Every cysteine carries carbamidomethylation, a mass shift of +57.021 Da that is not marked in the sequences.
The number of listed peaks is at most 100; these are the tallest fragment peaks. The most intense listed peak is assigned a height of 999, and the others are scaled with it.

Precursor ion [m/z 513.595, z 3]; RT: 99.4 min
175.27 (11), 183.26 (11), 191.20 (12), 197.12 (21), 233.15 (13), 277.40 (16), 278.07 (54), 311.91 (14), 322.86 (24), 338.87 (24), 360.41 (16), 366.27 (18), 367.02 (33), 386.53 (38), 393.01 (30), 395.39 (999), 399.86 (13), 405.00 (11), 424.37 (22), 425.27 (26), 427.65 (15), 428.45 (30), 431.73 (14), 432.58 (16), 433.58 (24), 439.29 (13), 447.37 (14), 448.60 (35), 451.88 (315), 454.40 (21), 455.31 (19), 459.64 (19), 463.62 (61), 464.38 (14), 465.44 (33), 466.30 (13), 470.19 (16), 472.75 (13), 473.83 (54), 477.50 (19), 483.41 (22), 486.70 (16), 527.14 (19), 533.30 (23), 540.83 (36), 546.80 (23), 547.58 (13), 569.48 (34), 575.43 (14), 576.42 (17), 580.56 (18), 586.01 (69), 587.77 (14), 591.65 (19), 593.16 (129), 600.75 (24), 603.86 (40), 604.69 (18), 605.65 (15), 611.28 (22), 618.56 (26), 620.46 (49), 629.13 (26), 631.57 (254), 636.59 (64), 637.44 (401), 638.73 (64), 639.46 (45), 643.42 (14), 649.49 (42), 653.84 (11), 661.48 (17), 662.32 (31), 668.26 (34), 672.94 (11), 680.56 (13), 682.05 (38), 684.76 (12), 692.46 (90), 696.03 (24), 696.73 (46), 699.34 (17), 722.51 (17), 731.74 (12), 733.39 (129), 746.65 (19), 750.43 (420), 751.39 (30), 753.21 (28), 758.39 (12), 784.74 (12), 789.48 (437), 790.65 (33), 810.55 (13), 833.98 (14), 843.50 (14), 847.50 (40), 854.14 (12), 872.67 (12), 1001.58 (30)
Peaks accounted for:
593.16,y5
692.46,y6
789.48,y7
395.39,y7++
451.88,y8++
1001.58,y9
631.57,y11++
278.07,b2
637.44,b5
750.43,b6
847.50,b7
424.37,b7++
473.83,b8++
733.39,b6-NH3
751.39,b6 M+1
790.65,y7 M+1
Leading candidate: YNPYVLPVQCTGK [99%]
Modifications: only the fixed ones; Formula: C70H107N17O20S; Share of listed intensity explained: 64%; Protein: Sodium/potassium-transporting ATPase subunit beta (ATP1B1, G3MWR4); Position in protein: 204-216; Protein's organism: Bos taurus; Measured neutral mass: 1537.763 Da; Order taken from the database: Y1-N2, P3-Y4, Q9-K13

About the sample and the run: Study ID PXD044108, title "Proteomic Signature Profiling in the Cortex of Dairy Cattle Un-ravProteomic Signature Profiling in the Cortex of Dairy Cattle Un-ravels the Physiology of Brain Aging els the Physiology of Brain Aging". Origin (species): Bos taurus. Experimental condition: material: brain cortex; health: healthy; treatment: adult (7-12 years). The sample was digested using trypsin. Recorded with CID fragmentation (instrument: LTQ Orbitrap). Fragment tolerance: 0.5 m/z.